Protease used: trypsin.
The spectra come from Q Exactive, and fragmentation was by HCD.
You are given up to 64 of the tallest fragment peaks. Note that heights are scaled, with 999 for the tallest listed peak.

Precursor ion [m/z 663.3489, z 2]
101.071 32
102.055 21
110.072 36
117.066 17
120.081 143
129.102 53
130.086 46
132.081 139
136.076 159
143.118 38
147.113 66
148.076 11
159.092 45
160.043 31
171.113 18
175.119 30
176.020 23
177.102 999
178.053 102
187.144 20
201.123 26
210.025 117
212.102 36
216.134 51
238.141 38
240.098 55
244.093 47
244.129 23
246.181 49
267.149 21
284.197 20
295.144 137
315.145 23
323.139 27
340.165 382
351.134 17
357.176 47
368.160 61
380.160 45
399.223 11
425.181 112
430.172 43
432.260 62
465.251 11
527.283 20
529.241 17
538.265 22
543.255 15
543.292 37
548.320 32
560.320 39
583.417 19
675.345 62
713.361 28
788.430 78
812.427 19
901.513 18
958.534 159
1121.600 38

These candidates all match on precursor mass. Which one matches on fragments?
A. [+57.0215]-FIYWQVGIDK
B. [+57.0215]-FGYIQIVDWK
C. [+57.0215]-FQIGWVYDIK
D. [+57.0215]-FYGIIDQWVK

Answer: D
Matched b and y ions by option: 2 for A, 6 for B, 2 for C and 12 for D.

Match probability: 0.85
Assignments:
  177.102 a1
  340.165 a2
  136.076 imm. Y
  958.534 y8
  120.081 imm. F
  425.181 b3
  788.430 y6
  147.113 y1
  675.345 y5
  432.260 y3
  368.160 b2
  129.102 y1-H2O
  246.181 y2
  357.176 int(IDQ)
  244.093 int(DQ)
  130.086 y1-NH3
  159.092 imm. W
  430.172 int(DQW)
  560.320 y4
  143.118 int(GI-CO)
  1121.600 y9
  543.292 y4-NH3
  101.071 imm. Q
  315.145 int(QW)
  538.265 b4
  284.197 int(GII)
  171.113 int(GI)
  901.513 y7
  529.241 int(DQWV)
  543.255 int(IDQW)
  399.223 int(GIID)